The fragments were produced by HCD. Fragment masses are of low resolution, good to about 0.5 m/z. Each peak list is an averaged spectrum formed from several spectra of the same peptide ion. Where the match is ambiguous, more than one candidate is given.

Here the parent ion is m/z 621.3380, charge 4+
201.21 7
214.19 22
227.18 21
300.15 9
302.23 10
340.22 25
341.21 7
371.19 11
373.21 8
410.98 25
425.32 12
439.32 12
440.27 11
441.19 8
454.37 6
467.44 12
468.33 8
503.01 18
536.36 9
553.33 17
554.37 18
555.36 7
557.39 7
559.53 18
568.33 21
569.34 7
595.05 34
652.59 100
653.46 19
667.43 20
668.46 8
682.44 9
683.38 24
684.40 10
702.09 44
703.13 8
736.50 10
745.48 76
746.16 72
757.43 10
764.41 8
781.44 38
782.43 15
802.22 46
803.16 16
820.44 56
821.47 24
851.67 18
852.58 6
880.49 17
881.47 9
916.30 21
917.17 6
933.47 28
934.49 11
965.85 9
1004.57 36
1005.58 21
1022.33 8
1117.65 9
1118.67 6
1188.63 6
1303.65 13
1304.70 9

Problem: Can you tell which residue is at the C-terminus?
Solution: Arginine, symbol R.

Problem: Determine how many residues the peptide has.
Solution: Peptide length = 22 residues.

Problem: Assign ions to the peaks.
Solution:
425.32  y3+
554.37  y4+
683.38  y5+
820.44  y6+
410.98  y6++
933.47  y7+
467.44  y7++
1004.57  y8+
503.01  y8++
1117.65  y9+
559.53  y9++
1188.63  y10+
595.05  y10++
1303.65  y11+
652.59  y11++
702.09  y12++
745.48  y13++
802.22  y14++
851.67  y15++
568.33  y15+++
916.30  y16++
965.85  y17++
1022.33  y18++
757.43  y20+++
214.19  b2+
553.33  b5+
781.44  b7+
880.49  b8+
736.50  y13-H2O++
764.41  b7-NH3+
536.36  y4-H2O+ or b5-NH3+
555.36  y4+ isotope
684.40  y5+ isotope
782.43  b7+ isotope
821.47  y6+ isotope
881.47  b8+ isotope
934.49  y7+ isotope
1005.58  y8+ isotope
1118.67  y9+ isotope
1304.70  y11+ isotope

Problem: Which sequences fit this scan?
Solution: VNPELVEVLSVDALAIHEEHLR (confidence 99%)